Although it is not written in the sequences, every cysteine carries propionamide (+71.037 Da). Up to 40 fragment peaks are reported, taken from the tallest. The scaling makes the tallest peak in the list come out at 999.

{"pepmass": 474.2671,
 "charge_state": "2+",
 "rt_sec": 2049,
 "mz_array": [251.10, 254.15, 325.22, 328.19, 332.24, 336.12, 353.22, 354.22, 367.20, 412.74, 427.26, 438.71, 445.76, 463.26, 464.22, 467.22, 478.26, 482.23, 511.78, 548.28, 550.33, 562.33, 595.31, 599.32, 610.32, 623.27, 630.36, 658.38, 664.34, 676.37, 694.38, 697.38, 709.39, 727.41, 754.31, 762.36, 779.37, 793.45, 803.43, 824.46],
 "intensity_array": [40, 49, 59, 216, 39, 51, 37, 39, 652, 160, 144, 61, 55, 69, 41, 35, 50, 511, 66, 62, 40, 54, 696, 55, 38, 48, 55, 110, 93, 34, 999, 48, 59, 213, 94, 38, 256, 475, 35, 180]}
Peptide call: GPVVIDYGK - 99%
Molecular formula: C44H70N10O13 | Precursor error: +7.7 ppm | Explained intensity: 66% | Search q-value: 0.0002 | Protein: Cytoplasmic dynein 1 heavy chain 1 (DYNC1H1, Q14204) | Species: Homo sapiens | Observed mass: 946.520 Da | Order not shown by the fragments: Y7-K9
Peak identities:
ion	m/z
y6	694.38
y5	595.31
y3	367.20
y4	482.23
y7	793.45
internal VID	328.19
internal VVID	427.26
a4	325.22
y8^2	445.76
b3	254.15
y4-H2O	464.22
b4	353.22
y6-H2O	676.37

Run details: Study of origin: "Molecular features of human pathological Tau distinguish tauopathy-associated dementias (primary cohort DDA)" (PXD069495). Sample from Homo sapiens. Sample details: material: cerebral cortex; clinical group: Alzheimer disease; extract: sarkosyl-insoluble fraction. The protease used was trypsin. Source instrument: timsTOF Pro.